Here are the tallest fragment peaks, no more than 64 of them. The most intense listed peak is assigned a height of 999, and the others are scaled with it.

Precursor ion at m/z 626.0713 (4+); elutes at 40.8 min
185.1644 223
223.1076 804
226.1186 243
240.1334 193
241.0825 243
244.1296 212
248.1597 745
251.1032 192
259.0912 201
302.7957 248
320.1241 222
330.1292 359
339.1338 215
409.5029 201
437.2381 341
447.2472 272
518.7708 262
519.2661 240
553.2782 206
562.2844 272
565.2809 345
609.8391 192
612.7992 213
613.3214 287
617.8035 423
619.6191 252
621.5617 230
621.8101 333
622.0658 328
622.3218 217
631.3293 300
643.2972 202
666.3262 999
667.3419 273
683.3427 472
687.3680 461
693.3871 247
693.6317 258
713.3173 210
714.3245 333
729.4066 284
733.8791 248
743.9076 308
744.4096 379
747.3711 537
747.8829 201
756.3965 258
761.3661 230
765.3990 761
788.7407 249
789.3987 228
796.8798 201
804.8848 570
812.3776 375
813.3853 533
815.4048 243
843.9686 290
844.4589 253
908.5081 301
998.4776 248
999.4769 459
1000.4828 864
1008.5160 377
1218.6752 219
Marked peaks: {"y6": 666.33, "y7": 765.40, "y2": 248.16, "b13^2": 804.88, "b12^2": 747.37, "b11^2": 683.34, "b10-H2O^2": 617.80, "y9": 1008.52, "y5": 565.28, "b7^2": 437.24, "precursor-NH3^4": 621.81, "precursor-NH3^4 isotope": 622.07, "b5-H2O": 613.32, "b9^2": 562.28, "y8^2": 447.25, "b8^2": 518.77, "y20^3": 788.74, "precursor-H2O^4": 621.56, "precursor-NH3^4 2nd isotope": 622.32, "b9-H2O^2": 553.28}
Candidate: HHRISLEYSELQDKVTSTETK, probability 99%
Modified residues: none
Elemental formula: C107H173N31O38
Backbone bonds with an ion: 11 of 20
Organism: Mus musculus
Neutral mass: 2500.256 Da

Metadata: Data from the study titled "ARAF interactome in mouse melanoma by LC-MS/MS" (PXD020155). Sampled organism(s): Mus musculus. NP40 lysis; anti-ARAF immunoprecipitation with protein-A magnetic beads; on-bead trypsin/LysC digestion; C18 StageTip desalting; nanoLC on a 50 cm C18 column; Q Exactive HF-X, data-dependent top-20 HCD, label-free. Sample conditions: strain: NRAS-mutated mouse melanoma cells; material: cultured melanoma cells; medium: HAM F-12 with 10% fetal bovine serum; extract: anti-ARAF immunoprecipitation, on-bead tryptic digest. Enzymatic digestion was performed using trypsin. MS2 spectra: HCD, acquired on Q Exactive HF-X.